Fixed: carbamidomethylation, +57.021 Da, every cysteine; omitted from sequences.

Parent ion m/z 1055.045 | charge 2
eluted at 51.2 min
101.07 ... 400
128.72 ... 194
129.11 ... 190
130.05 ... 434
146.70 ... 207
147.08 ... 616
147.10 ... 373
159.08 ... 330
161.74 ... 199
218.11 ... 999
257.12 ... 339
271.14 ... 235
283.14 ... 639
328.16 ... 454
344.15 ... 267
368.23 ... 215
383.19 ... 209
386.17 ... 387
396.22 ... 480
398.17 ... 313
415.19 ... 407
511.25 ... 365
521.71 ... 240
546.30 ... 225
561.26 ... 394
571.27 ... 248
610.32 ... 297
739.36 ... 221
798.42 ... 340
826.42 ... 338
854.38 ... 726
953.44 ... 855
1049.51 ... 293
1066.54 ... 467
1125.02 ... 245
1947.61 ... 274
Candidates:
1) VDPANIDEVIVGNVLSAGQAQ (confidence 0.90)
Modified residues: none
Calculated monoisotopic mass: 2108.0750 Da
Matched intensity: 69%
Observed mass: 2108.075 Da
Residues whose order the peaks leave open: V1-A4, N5-I6, D7-E8, V11-L15, S16-Q19
Identified fragments:
| m/z | ion |
|---|---|
| 147.08 | y1 |
| 218.11 | y2 |
| 561.26 | y6 |
| 383.19 | b4 |
| 610.32 | b6 |
| 854.38 | b8 |
| 953.44 | b9 |
| 1066.54 | b10 |
| 130.05 | y1-NH3 |
| 328.16 | y3-H2O |
| 386.17 | y4-NH3 |
| 1049.51 | b10-NH3 |
| 159.08 | SA internal |
| 257.12 | AGQ internal |
| 271.14 | VGN internal |
| 283.14 | PAN internal |
| 396.22 | PANI internal |
| 398.17 | DPAN internal |
| 511.25 | PANID internal |
| 101.07 | Q immonium |

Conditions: Proteins were proteolysed with trypsin. Fragmentation by HCD; spectra measured on Q Exactive HF.